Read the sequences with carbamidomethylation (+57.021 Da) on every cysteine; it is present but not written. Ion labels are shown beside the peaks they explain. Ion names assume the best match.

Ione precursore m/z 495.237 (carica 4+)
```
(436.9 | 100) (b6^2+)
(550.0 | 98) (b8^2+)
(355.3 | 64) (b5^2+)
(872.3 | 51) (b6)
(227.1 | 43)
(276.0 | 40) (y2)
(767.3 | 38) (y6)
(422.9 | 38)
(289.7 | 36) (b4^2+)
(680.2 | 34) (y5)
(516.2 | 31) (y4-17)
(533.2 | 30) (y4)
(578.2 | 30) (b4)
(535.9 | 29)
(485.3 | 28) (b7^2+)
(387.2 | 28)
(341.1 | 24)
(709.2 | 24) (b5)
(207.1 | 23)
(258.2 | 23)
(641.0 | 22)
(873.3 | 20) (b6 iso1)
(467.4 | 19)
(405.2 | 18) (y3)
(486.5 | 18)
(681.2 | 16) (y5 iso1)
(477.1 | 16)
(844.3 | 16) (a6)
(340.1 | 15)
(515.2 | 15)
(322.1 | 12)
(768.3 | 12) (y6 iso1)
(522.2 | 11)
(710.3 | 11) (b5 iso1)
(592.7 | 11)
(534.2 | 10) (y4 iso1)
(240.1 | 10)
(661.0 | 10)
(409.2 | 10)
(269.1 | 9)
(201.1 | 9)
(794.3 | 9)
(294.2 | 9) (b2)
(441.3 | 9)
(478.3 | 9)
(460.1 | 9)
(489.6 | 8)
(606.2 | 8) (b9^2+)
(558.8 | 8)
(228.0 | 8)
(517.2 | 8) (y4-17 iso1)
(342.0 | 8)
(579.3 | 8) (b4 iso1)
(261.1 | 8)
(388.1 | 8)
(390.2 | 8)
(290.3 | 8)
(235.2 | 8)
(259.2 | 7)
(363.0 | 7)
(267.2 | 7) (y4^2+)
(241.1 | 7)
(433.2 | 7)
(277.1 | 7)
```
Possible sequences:
#1 RHFHMYPELSFQEEK | 0.99
Mods: none; Theoretical neutral mass: 1976.9203 Da; Intensity explained: 58%; Bond coverage: 11 of 14; Source protein: Putative amidohydrolase YhaA (yhaA, O07598); Location: 26-40; Observed mass: 1976.919 Da; Stretches of unproven order: R1-H2, F3-H4, E14-K15

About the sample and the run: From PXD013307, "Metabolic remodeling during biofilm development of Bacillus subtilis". Sample organism: Bacillus subtilis subsp. subtilis NCIB 3610 = ATCC 6051 = DSM 10. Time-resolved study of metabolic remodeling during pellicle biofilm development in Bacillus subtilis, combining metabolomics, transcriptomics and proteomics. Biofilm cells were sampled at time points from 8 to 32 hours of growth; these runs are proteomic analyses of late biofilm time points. The sample: strain: NCIB 3610; material: pellicle biofilm cells; time: 32 h. Digestion enzyme: trypsin. Precursors were fragmented using HCD. MS2 resolution: low (0.5 m/z tolerance).